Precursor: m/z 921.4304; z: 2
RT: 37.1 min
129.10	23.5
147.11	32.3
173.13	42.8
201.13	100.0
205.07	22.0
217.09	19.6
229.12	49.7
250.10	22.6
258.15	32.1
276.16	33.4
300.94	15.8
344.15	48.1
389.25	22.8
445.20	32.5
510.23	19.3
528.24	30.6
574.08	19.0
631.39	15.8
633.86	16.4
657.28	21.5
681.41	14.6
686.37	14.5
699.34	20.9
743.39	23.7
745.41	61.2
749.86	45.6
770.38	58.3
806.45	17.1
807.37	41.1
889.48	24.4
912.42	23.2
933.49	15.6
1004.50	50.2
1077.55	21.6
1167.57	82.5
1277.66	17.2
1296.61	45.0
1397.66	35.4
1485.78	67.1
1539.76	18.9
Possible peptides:
* DLDTTEYDEENKIEK (confident, 99%)
Mods: none
Formula: C77H120N18O34
Error: +13.5 ppm
Share of listed intensity explained: 63%
Cleavages seen: 11 of 14
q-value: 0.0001
From protein: DNA polymerase I (polA, A0AAW9K2K1)
Protein's organism: Carnobacterium maltaromaticum
Neutral mass: 1840.846 Da
Order not shown by the fragments: D1-L2, N11-K12
Ion assignments:
129.10	23.5 <y1-H2O>
147.11	32.3 <y1>
173.13	42.8 <unassigned>
201.13	100.0 <a2>
205.07	22.0 <unassigned>
217.09	19.6 <internal DT>
229.12	49.7 <b2>
250.10	22.6 <unassigned>
258.15	32.1 <y2-H2O>
276.16	33.4 <y2>
300.94	15.8 <unassigned>
344.15	48.1 <b3>
389.25	22.8 <y3>
445.20	32.5 <b4>
510.23	19.3 <unassigned>
528.24	30.6 <b5-H2O>
574.08	19.0 <unassigned>
631.39	15.8 <y5>
633.86	16.4 <unassigned>
657.28	21.5 <b6-H2O>
681.41	14.6 <unassigned>
686.37	14.5 <unassigned>
699.34	20.9 <y11(2+)>
743.39	23.7 <unassigned>
745.41	61.2 <unassigned>
749.86	45.6 <y12(2+)>
770.38	58.3 <unassigned>
806.45	17.1 <unassigned>
807.37	41.1 <y13(2+)>
889.48	24.4 <y7>
912.42	23.2 <parent-H2O(2+)>
933.49	15.6 <unassigned>
1004.50	50.2 <y8>
1077.55	21.6 <unassigned>
1167.57	82.5 <y9>
1277.66	17.2 <unassigned>
1296.61	45.0 <y10>
1397.66	35.4 <y11>
1485.78	67.1 <unassigned>
1539.76	18.9 <unassigned>

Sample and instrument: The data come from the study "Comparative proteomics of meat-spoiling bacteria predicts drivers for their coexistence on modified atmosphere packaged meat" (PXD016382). Experimental condition: material: bacterial cells; medium: meat simulation medium; time: exponential growth phase. Proteolytic enzyme: trypsin. Spectra were acquired by HCD fragmentation; the instrument was Q Exactive HF-X.